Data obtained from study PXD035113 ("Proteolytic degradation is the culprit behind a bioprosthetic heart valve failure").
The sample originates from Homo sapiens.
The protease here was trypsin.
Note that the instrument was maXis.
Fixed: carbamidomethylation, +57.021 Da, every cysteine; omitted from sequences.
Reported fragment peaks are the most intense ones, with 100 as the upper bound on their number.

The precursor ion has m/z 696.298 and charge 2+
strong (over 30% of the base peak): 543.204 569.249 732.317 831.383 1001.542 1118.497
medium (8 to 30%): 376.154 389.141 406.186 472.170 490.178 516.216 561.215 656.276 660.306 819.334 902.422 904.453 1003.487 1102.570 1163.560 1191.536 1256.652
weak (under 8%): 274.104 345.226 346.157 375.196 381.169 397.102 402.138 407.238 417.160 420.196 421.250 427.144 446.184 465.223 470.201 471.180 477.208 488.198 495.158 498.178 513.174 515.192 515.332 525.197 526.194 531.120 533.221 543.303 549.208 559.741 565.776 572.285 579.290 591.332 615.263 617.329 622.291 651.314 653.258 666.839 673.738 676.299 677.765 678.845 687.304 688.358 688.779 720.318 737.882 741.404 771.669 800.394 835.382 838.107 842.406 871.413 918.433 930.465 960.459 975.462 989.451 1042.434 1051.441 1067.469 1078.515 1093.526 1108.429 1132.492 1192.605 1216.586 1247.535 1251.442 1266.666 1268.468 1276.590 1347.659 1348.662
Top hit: (+43.01)-TEDTAVYYCAR
Certainty: probable, 85%
Molecular formula: C58H86N16O22S
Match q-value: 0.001
Protein match: Immunoglobulin heavy variable 3-72 (IGHV3-72, A0A0B4J1Y9)
Residues: 109-119
Protein's organism: Homo sapiens
Order taken from the database: D3-T4, C9-R11
Annotated peaks:
406.186,y3
569.249,y4
732.317,y5
831.383,y6
902.422,y7
1118.497,y9
1247.535,y10
274.104,b2
490.178,b4
561.215,b5
615.263,y10-H2O++
472.170,b4-H2O
543.204,b5-H2O
533.221,a5
417.160,EDTA internal